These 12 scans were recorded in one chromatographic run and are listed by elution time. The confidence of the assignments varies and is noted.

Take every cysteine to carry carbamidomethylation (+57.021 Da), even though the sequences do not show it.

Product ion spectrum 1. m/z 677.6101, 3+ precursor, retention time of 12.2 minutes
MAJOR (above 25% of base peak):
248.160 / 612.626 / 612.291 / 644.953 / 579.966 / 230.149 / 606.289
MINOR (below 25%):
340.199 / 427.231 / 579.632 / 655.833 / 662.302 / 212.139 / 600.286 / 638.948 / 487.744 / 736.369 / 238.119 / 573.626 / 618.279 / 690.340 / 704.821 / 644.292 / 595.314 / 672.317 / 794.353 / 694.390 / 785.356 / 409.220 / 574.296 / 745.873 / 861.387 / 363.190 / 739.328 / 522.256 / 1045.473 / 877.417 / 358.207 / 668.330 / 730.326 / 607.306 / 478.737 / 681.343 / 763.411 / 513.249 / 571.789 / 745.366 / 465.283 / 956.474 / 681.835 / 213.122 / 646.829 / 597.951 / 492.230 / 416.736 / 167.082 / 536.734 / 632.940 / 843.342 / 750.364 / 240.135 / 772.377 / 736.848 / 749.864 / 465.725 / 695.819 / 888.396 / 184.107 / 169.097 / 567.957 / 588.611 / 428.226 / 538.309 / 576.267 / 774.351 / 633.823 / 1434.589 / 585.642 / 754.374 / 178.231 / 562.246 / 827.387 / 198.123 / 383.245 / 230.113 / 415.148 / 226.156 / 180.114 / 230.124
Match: AGTKS(+79.97)PAVS(+79.97)PSKT(+79.97)SEDTK (55%) or AGTKS(+79.97)PAVS(+79.97)PSKTS(+79.97)EDTK (35%)
The site of the modification is ambiguous.
Ion assignments, assuming the first:
b3: 230.113
y2-H2O: 230.149
y2: 248.160
b4-H2O: 340.199
b4: 358.207
y3: 363.190
b5-H3PO4: 427.231
y9-H3PO4++: 487.744
y4: 492.230
y9++: 536.734
b7-H3PO4: 595.314
prec-H3PO4+++: 644.953
y6-H3PO4: 662.302
b8-H3PO4: 694.390
y13-H3PO4++: 704.821
b8-H2O: 774.351
b16-H3PO4++: 843.342
b9-H3PO4: 861.387
y8-H3PO4: 877.417
b11-H3PO4: 1045.473

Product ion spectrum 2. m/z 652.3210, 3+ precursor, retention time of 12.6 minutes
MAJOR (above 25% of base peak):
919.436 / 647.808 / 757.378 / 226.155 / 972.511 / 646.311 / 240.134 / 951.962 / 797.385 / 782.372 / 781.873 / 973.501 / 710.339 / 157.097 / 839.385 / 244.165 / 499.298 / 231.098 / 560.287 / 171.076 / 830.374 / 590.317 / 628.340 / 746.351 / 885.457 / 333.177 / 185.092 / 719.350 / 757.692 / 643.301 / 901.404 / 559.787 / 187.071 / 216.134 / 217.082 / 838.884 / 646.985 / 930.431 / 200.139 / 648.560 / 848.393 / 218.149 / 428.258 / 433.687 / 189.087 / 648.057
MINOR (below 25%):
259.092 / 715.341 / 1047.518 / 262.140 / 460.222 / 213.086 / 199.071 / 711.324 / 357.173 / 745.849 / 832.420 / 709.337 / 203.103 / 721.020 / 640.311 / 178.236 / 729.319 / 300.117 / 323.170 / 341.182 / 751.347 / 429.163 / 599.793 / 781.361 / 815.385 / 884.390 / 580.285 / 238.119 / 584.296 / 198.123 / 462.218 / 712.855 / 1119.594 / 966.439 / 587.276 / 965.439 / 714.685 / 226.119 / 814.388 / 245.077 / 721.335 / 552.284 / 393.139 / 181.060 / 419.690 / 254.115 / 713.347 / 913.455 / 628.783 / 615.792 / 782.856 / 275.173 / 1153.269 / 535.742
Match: EGTDKTN(+0.98)HVSKEEAGVPR (90%)
Ion assignments:
b2: 187.071
y4: 428.258
b8-H2O++: 433.687
y5: 499.298
b10++: 535.742
b11++: 599.793
y6: 628.340
prec-H2O+++: 646.311
y13++: 712.855
b7-H2O: 729.319
y7: 757.378
b8: 884.390
y17++: 913.455
b9-H2O: 965.439
b9-H2O 13C: 966.439
y9: 972.511

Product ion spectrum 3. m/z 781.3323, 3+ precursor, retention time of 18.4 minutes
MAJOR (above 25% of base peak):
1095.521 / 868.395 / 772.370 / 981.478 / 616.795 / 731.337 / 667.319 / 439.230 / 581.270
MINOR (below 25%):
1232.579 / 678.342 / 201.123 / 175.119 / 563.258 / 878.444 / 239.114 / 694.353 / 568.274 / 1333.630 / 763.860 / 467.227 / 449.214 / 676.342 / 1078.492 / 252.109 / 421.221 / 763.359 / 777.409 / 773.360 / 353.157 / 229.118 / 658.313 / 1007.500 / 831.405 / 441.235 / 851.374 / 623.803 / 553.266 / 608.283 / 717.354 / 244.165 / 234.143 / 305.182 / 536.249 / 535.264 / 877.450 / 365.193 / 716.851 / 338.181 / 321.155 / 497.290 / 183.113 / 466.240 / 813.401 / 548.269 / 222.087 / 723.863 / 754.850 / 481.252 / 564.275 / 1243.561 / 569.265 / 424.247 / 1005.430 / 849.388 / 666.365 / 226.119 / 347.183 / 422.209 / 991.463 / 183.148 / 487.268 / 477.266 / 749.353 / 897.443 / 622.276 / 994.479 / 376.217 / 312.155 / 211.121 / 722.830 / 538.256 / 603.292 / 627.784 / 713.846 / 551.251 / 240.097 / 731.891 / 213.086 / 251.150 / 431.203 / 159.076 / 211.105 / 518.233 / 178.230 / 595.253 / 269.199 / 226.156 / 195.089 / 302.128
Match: unknown

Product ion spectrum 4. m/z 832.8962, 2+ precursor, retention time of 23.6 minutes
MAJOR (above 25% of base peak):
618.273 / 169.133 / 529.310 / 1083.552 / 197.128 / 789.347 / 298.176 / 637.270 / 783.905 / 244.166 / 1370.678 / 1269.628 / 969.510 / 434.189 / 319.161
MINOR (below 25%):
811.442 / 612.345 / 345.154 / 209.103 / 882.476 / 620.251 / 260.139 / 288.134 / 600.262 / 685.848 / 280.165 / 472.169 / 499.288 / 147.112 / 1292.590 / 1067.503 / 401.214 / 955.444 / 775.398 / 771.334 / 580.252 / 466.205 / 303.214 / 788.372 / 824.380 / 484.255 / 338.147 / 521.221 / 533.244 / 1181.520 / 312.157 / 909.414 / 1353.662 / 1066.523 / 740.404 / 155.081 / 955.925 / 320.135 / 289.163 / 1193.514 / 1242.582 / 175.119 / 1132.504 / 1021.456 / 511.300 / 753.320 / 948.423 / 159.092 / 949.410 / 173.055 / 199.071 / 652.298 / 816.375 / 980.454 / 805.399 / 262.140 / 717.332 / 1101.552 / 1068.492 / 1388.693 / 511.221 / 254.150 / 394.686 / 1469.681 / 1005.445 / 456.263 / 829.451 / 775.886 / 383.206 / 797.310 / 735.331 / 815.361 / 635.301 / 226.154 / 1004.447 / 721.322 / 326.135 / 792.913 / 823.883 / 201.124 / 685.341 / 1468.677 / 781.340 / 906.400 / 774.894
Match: PVTWNSAAQT(+79.97)PERK (99%)
Ion assignments:
y1: 147.112
imm. W: 159.092
a2: 169.133
b2: 197.128
VT internal: 201.124
TW-CO internal: 260.139
b3-H2O: 280.165
TW internal: 288.134
b3: 298.176
y2: 303.214
PER internal: 383.206
a4: 456.263
b4: 484.255
y4-H2O: 511.300
y4: 529.310
y5-H3PO4: 612.345
b6: 685.341
y12-H3PO4++: 685.848
y6-H3PO4: 740.404
prec-H3PO4++: 783.905
y7-H3PO4: 811.442
prec-H2O++: 823.883
prec-NH3++: 824.380
y8-H3PO4: 882.476
y7: 909.414
y9-H3PO4: 969.510
y8: 980.454
y9: 1067.503
y10-H3PO4: 1083.552
y10: 1181.520
y11-H3PO4: 1269.628
y12-H3PO4: 1370.678
y12: 1468.677
y12 13C: 1469.681

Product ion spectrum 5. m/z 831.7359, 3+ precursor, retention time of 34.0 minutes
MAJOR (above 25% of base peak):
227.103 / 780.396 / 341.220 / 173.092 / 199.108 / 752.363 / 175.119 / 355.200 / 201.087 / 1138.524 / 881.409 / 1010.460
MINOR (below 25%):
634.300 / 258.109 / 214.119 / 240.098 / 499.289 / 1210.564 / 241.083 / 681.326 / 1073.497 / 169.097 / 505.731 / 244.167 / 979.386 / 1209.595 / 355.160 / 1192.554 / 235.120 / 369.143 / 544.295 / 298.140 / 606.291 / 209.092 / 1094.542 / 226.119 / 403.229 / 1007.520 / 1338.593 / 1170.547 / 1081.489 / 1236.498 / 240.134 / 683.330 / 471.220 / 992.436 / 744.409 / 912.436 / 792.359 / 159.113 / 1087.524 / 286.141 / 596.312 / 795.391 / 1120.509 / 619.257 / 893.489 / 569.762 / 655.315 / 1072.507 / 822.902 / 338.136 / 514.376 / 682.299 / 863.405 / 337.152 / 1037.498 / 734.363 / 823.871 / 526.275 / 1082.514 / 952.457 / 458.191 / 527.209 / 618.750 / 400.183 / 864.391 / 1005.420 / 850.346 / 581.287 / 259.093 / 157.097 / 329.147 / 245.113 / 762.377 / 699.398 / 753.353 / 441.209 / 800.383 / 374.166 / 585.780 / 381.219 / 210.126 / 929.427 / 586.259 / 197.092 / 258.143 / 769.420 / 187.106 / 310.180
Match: VNPHKVS(+79.97)PASSVDSNIPSSQAYK selected as M+1 (70%) or VNPHKVSPAS(+79.97)SVDSNIPSSQAYK selected as M+1 (15%) or VNPHKVSPASS(+79.97)VDSNIPSSQAYK selected as M+1 (10%)
The site of the modification is ambiguous.
Ion assignments, assuming the first:
b2-NH3: 197.092
b2: 214.119
y2: 310.180
y3: 381.219
y5: 596.312
y6: 683.330
b7-H3PO4: 744.409
y7-H2O: 762.377
y7: 780.396
b15++: 800.383
y8: 893.489
y9: 1007.520
y20-H2O++: 1082.514
y10: 1094.542
y11-NH3: 1192.554
y11: 1209.595

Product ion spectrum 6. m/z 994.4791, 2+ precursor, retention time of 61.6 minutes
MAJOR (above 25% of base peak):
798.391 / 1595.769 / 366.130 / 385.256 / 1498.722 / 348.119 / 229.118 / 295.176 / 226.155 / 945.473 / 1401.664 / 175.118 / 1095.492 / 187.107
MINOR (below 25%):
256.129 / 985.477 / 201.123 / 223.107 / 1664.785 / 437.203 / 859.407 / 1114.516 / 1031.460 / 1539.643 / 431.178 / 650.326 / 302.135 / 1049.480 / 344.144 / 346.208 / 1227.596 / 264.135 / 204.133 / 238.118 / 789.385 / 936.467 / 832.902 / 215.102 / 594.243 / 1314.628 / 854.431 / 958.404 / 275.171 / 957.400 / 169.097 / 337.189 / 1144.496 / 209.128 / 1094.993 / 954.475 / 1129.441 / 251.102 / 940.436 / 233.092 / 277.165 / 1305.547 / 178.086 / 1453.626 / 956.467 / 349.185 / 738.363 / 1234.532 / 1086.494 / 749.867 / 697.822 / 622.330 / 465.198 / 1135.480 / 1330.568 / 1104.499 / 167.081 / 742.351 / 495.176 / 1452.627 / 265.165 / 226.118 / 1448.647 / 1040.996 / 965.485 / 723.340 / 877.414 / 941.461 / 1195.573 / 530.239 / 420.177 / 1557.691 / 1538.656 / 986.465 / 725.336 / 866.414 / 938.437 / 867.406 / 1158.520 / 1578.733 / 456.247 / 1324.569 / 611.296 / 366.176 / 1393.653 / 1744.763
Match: DLNKDHIEMVESMVAAGK selected as M+1 (35%) or another sequence or form (65%)
Ion assignments:
y2-NH3: 187.107
a2: 201.123
y2: 204.133
b2: 229.118
y3: 275.171
y4: 346.208
b6: 723.340
y17++: 936.467
prec-NH3++: 985.477
b10: 1195.573

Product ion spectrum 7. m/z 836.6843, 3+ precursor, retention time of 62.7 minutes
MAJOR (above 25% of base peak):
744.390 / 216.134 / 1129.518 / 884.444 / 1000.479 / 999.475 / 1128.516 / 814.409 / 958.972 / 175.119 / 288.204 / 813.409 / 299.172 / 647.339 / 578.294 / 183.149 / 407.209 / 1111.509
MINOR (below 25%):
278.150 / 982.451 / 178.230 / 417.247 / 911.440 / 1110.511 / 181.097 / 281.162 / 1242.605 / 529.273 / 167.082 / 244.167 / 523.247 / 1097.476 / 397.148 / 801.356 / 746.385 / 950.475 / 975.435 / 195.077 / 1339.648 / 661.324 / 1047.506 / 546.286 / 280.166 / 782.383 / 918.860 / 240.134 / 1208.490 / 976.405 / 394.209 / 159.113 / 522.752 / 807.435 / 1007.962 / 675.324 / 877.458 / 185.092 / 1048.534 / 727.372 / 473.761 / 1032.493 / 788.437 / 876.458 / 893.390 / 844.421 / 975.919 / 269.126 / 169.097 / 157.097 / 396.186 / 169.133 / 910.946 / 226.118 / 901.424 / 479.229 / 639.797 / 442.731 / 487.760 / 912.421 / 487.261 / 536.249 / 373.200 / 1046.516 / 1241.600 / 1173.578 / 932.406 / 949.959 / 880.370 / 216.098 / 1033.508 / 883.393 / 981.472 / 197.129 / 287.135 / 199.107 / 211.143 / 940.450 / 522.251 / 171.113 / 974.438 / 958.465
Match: SKT(+79.97)PPSNLS(+79.97)PIEDAS(+79.97)PTEELR (90%)
Ion assignments:
y1: 175.119
b2-NH3: 199.107
b2: 216.134
y2: 288.204
b3-H3PO4: 299.172
PPSN internal: 396.186
b3: 397.148
y7-H3PO4++: 407.209
y3: 417.247
y8-H3PO4++: 442.731
b10-H3PO4++: 536.249
y4: 546.286
y5: 647.339
y6: 744.390
b8-H3PO4: 807.435
y7-H3PO4: 813.409
y8-H3PO4: 884.444
b9-H3PO4: 974.438
y9-H3PO4: 999.475
y9-H3PO4 13C: 1000.479
y10-H3PO4: 1128.516
y10-H3PO4 13C: 1129.518
y10-H2O: 1208.490
y11-H3PO4: 1241.600

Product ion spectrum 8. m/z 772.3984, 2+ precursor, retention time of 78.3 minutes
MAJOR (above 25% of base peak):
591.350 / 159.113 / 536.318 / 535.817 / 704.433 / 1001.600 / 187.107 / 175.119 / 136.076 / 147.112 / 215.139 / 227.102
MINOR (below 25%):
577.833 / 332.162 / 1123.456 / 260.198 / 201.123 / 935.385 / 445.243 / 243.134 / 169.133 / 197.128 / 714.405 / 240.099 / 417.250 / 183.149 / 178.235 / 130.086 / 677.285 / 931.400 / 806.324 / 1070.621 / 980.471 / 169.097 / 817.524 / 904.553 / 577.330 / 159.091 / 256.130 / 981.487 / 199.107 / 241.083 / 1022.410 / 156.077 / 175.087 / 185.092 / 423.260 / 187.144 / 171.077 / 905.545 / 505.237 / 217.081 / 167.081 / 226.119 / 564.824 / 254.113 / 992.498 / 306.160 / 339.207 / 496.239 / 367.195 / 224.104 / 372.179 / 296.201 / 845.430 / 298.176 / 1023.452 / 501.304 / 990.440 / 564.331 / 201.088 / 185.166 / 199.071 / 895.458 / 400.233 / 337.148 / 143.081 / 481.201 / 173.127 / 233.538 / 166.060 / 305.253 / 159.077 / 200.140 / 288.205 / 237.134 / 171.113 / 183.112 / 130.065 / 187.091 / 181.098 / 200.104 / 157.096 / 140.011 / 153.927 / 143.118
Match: SVSTS(+79.97)PSILPAYLK selected as M+1 (95%)
Ion assignments:
y1-NH3: 130.086
imm. Y: 136.076
y1: 147.112
a2: 159.113
b2-H2O: 169.097
b2: 187.107
b3-H2O: 256.130
y2: 260.198
PSI internal: 298.176
PAY internal: 332.162
y3: 423.260
LPAY internal: 445.243
y9++: 501.304
y10-H3PO4++: 535.817
y10-H3PO4++ 13C: 536.318
y5: 591.350
y6: 704.433
y7: 817.524
y8: 904.553
y9: 1001.600
y10-H3PO4: 1070.621

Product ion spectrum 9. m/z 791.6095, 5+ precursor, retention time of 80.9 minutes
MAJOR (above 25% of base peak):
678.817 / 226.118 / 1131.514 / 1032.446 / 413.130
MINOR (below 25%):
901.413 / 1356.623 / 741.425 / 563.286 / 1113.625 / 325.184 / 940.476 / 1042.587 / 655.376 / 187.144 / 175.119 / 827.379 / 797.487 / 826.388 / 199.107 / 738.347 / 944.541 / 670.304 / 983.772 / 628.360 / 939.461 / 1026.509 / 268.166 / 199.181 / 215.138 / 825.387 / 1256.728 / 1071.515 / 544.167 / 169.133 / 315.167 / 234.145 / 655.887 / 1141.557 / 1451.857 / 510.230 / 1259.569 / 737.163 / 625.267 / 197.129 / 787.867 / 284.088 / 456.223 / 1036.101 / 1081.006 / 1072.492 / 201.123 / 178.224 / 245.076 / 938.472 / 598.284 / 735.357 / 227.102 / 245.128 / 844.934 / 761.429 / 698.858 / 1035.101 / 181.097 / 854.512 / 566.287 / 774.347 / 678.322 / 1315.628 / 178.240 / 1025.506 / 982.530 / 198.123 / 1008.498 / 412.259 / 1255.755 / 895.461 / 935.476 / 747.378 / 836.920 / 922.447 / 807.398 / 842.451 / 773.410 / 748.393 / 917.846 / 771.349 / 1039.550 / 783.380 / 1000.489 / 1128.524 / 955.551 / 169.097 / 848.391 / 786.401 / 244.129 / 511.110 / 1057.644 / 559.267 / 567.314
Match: ATAAPTAASST(+79.97)PPPEGATPQPGVHNLPVPTLFGTVKPAPK selected as M+1 (25%) or ATAAPTAASSTPPPEGAT(+79.97)PQPGVHNLPVPTLFGTVKPAPK selected as M+1 (10%) or ATAAPTAASS(+79.97)TPPPEGATPQPGVHNLPVPTLFGTVKPAPK selected as M+1 (10%) or ATAAPTAAS(+79.97)STPPPEGATPQPGVHNLPVPTLFGTVKPAPK selected as M+1 (5%) or another sequence or form (50%)
The site of the modification is ambiguous.
Ion assignments, assuming the first:
b3-H2O: 226.118
b3: 244.129
b4: 315.167
y4: 412.259
b7-H2O: 566.287
y8: 797.487
y9: 944.541
y20++: 1035.101
y10: 1057.644
y12: 1255.755
y14: 1451.857

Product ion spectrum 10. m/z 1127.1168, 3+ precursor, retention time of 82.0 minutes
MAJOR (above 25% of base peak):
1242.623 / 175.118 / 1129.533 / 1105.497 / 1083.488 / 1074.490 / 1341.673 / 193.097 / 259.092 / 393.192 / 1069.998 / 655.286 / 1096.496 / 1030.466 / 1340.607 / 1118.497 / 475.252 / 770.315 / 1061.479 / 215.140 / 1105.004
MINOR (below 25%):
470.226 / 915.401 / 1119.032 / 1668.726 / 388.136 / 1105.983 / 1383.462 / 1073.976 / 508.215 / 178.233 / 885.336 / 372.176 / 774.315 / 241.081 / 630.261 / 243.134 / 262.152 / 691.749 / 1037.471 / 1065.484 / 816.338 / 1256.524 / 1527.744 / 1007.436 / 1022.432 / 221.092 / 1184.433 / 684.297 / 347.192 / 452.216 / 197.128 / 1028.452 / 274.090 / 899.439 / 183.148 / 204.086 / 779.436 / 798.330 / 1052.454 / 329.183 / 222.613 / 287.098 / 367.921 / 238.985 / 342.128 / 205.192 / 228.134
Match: GYSSLDQS(+79.97)PDEKPLVALDTDS(+79.97)DDDFDMSR selected as M+1 (20%) or GYSS(+79.97)LDQSPDEKPLVALDTDS(+79.97)DDDFDMSR selected as M+1 (20%) or GYS(+79.97)SLDQSPDEKPLVALDTDS(+79.97)DDDFDMSR selected as M+1 (15%) or GYSSLDQSPDEKPLVALDT(+79.97)DS(+79.97)DDDFDMSR selected as M+1 (5%) or another sequence or form (40%)
The site of the modification is ambiguous.
Ion assignments, assuming the first:
y1: 175.118
a2: 193.097
b2: 221.092
y2: 262.152
PDE internal: 342.128
y3: 393.192
PDEK internal: 470.226
y4: 508.215
y5: 655.286
y6: 770.315
y7: 885.336
y10-H3PO4: 1184.433
y11: 1383.462

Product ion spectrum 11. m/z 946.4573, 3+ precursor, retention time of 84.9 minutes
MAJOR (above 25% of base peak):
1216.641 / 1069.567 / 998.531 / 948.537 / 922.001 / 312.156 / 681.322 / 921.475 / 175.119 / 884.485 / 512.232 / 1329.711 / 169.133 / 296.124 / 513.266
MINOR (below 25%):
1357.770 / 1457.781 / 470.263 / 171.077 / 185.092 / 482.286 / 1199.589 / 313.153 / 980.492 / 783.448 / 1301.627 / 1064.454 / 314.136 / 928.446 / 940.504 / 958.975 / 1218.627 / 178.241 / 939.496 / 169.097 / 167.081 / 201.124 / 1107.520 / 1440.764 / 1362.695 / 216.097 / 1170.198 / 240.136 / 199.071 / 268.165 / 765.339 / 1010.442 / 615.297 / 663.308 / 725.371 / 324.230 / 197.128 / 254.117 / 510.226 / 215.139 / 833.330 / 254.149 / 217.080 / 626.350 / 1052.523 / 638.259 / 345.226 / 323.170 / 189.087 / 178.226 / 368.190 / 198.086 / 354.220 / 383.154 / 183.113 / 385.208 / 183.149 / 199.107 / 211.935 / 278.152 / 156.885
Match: ESPSEGSLQPS(+79.97)SIQIFANTSTLHGIR selected as M+1 (30%) or ESPSEGS(+79.97)LQPSSIQIFANTSTLHGIR selected as M+1 (30%) or ESPSEGSLQPSS(+79.97)IQIFANTSTLHGIR selected as M+1 (10%) or ES(+79.97)PSEGSLQPSSIQIFANTSTLHGIR selected as M+1 (10%) or another sequence or form (20%)
The site of the modification is ambiguous.
Ion assignments, assuming the first:
y1: 175.119
a2: 189.087
b2-H2O: 199.071
b2: 217.080
b3-H2O: 296.124
b3: 314.136
y3: 345.226
b4-H2O: 383.154
y4: 482.286
y7: 783.448
y8: 884.485
y9: 998.531
y10: 1069.567
y11: 1216.641
y24-H2O++: 1301.627
y12: 1329.711
y13-NH3: 1440.764
y13: 1457.781

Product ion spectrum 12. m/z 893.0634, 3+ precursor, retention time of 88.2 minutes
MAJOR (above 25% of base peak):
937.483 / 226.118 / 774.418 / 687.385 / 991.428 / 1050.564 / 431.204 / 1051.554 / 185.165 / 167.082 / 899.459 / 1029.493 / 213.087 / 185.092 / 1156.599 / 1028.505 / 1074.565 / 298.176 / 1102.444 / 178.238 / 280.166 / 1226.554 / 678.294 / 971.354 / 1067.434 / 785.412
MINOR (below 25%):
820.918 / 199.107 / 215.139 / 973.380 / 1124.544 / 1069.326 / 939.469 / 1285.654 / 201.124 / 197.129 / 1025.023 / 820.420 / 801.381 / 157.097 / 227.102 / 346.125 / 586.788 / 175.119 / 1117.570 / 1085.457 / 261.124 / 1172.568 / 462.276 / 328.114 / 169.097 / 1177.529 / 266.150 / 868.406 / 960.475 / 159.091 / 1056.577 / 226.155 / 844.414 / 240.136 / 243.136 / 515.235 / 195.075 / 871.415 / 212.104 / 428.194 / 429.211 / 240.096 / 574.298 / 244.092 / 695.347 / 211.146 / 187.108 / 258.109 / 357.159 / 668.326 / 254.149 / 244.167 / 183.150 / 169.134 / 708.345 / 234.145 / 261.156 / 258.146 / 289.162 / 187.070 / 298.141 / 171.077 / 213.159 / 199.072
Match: LENEGSDEDIET(+79.97)DVLYSPQMALK selected as M+1 (50%) or LENEGS(+79.97)DEDIETDVLYSPQMALK selected as M+1 (40%)
The site of the modification is ambiguous.
Ion assignments, assuming the first:
a2: 215.139
b2: 243.136
y4: 462.276
y6: 687.385
y7: 774.418
y14++: 844.414
y8: 937.483
b9-H2O: 971.354
y9: 1050.564
b10: 1102.444

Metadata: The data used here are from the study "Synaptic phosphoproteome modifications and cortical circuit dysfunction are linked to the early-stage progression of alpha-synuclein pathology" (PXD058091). The sample derives from Mus musculus. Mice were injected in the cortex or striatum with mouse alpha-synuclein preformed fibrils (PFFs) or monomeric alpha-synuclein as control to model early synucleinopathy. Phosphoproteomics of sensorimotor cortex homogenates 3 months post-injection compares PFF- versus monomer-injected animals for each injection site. Proteins were proteolysed with trypsin. The instrument in this experiment was Orbitrap Fusion Lumos; ions were fragmented by HCD.